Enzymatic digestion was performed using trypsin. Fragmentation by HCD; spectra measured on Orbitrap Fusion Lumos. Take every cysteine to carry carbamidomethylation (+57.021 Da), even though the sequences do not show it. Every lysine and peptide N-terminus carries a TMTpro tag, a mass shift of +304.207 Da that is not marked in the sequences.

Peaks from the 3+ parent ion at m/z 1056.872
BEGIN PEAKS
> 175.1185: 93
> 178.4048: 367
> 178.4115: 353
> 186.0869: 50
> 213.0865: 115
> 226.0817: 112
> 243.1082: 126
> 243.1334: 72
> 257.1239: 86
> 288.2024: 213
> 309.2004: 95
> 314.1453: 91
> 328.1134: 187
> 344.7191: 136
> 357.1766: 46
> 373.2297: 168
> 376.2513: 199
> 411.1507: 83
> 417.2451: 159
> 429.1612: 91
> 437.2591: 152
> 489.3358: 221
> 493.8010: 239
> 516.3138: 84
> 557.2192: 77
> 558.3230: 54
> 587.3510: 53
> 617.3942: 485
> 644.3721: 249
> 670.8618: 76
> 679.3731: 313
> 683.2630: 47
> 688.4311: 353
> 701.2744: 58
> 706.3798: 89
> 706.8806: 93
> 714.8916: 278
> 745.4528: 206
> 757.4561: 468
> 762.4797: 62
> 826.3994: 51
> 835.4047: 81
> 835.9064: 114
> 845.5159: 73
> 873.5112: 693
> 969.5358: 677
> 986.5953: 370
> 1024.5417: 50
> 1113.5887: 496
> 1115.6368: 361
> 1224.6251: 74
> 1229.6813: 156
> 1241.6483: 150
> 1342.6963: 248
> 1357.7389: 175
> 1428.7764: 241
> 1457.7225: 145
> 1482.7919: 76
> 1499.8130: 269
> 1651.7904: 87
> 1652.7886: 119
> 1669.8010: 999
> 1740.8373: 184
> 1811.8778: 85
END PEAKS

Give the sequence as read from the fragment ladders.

The 3+ precursor at m/z 1056.872 corresponds to a neutral mass of 3167.594 Da.

Reading the y ions from the C-terminus, with water plus a proton (19.018) as the start:
y1 175.1185: +156.1007 = R
y2 288.2024: +113.0839 = L/I
y3 417.2451: +129.0427 = E
y4 516.3138: +99.0687 = V
y5 587.3510: +71.0372 = A
y6 644.3721: +57.0211 = G
y7 757.4561: +113.0840 = L/I
y9 969.5358: +212.0797 = tentatively D + P, order unknown
y11 1113.5887: +144.0529 = tentatively G + S, order unknown
y12 1241.6483: +128.0596 = Q
y13 1342.6963: +101.0480 = T
y14 1457.7225: +115.0262 = D
y16 1669.8010: +212.0785 = tentatively D + P, order unknown
y17 1740.8373: +71.0363 = A
y18 1811.8778: +71.0405 = A
From the last y ion to the whole peptide (MH+): 1356.72 = residues not identified by this step

With a proton (1.007) as the starting point, the b ladder from the N-terminus reads:
b1 376.2513: +375.2440 = A with the terminal +304.21
b2 489.3358: +113.0845 = L/I
b3 617.3942: +128.0584 = Q
b4 688.4311: +71.0369 = A
b5 745.4528: +57.0217 = G
b6 873.5112: +128.0584 = Q
b7 986.5953: +113.0841 = L/I
b8 1115.6368: +129.0415 = E
b9 1229.6813: +114.0445 = N
b10 1357.7389: +128.0576 = Q
b11 1428.7764: +71.0375 = A
b12 1499.8130: +71.0366 = A

Sequence with mass gaps: ALQAGQLENQAA[212.0785 Da]DTQ[144.0529 Da][212.0797 Da]LGAVELR. Leu and Ile weigh the same, so both are written L.

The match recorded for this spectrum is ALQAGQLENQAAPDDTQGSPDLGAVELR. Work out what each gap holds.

- PD: calculated 212.080, observed 212.0785
- GS: calculated 144.053, observed 144.0529
- PD: calculated 212.080, observed 212.0797
Total: 3167.602 Da calculated, 3167.594 Da from the precursor.

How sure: confident
Peak assignments:
175.1185 y1
186.0869 internal-GQ
213.0865 internal-PD
243.1082 internal-NQ
243.1334 internal-LE
257.1239 internal-QAG
288.2024 y2
314.1453 internal-NQA
328.1134 internal-PDD
357.1766 internal-LEN
376.2513 b1
417.2451 y3
429.1612 internal-PDDT
489.3358 b2
516.3138 y4
557.2192 internal-PDDTQ
587.3510 y5
617.3942 b3
644.3721 y6
688.4311 b4
745.4528 b5
757.4561 y7
826.3994 y16-18^2+
835.4047 y16^2+
835.9064 y16^2+ iso1
845.5159 a6
873.5112 b6
969.5358 y9
986.5953 b7
1113.5887 y11
1115.6368 b8
1224.6251 y12-17
1229.6813 b9
1241.6483 y12
1342.6963 y13
1357.7389 b10
1428.7764 b11
1457.7225 y14
1482.7919 b12-17
1499.8130 b12
1651.7904 y16-18
1652.7886 y16-17
1669.8010 y16
1740.8373 y17
1811.8778 y18